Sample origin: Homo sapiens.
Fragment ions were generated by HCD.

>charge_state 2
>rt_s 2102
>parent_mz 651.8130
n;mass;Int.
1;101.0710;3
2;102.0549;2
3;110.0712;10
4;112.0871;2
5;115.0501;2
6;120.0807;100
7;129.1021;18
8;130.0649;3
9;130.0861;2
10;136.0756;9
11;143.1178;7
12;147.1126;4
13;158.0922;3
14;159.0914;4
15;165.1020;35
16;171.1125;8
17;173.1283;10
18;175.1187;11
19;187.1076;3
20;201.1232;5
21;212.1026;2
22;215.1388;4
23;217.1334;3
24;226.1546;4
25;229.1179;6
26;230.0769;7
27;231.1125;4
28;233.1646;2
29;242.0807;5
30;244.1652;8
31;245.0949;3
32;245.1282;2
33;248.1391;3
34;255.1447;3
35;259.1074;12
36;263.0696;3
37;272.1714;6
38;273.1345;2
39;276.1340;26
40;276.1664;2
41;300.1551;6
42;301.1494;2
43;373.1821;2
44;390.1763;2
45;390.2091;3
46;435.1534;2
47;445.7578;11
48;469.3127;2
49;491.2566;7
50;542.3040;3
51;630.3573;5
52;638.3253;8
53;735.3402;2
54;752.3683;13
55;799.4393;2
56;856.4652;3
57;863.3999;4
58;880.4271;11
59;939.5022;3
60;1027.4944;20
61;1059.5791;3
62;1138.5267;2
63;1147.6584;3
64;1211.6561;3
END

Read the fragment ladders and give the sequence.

The precursor m/z of 651.8130 at charge 2+ translates to a neutral mass of 1301.611 Da.

y ladder from the C-terminus, baseline water + proton = 19.018:
y1 175.1187: +156.1009 = R
y2 276.1664: +101.0477 = T
y3 390.2091: +114.0427 = N
y4 491.2566: +101.0475 = T
y5 638.3253: +147.0687 = F
y6 752.3683: +114.0430 = N
y7 880.4271: +128.0588 = Q
y8 1027.4944: +147.0673 = F
Last y ion to MH+: 275.12 = possibly F + Q, or K + M(+15.99) (order not shown)

Partial sequence: (275.12 Da)FQNFTNTR.

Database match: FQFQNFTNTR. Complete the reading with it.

FQ weighs 275.127, for the gap of 275.12.
Calculated mass 1301.615 Da; observed 1301.611 Da.

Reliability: 0.99
Peak identities: 101.0710 (Imm-Q) | 112.0871 (Imm-R-NH3) | 120.0807 (Imm-F) | 158.0922 (y1-NH3) | 175.1187 (y1) | 248.1391 (a2) | 259.1074 (b2-NH3) | 276.1340 (b2) | 276.1664 (y2) | 373.1821 (y3-NH3) | 390.1763 (internal FQN) | 390.2091 (y3) | 491.2566 (y4) | 638.3253 (y5) | 735.3402 (y6-NH3) | 752.3683 (y6) | 863.3999 (y7-NH3) | 880.4271 (y7) | 1027.4944 (y8) | 1138.5267 (y9-NH3)